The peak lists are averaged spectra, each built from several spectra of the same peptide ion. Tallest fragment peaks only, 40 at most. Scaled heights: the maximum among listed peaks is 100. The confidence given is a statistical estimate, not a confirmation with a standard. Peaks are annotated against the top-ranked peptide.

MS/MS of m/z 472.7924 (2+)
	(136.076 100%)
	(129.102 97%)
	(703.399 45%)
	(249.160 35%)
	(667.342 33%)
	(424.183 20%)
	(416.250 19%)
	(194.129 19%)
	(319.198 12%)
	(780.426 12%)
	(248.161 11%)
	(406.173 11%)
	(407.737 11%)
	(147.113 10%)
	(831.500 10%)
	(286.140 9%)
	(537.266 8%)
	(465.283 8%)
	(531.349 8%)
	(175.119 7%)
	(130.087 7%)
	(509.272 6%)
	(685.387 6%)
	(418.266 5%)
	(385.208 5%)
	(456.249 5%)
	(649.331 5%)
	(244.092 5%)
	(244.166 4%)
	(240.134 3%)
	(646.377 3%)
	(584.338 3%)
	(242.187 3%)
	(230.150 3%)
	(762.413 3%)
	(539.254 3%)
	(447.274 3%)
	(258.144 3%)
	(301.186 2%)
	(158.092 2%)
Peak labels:
147.11: y1
248.16: y2
319.20: y3
418.27: y4
531.35: y5
646.38: y6
703.40: y7
831.50: y8
416.25: y8(2+)
242.19: b2
129.10: y1-H2O
130.09: y1-NH3
230.15: y2-H2O
301.19: y3-H2O
685.39: y7-H2O
407.74: y8-NH3(2+)
286.14: internal GDI
385.21: internal GDIV
Candidate: IKGDIVATK
Posterior probability: 99%
Mods: none
Theoretical neutral mass: 943.5702 Da
Bonds covered: 8 of 8

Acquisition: This sample is of Escherichia coli origin. Fragmentation type: HCD.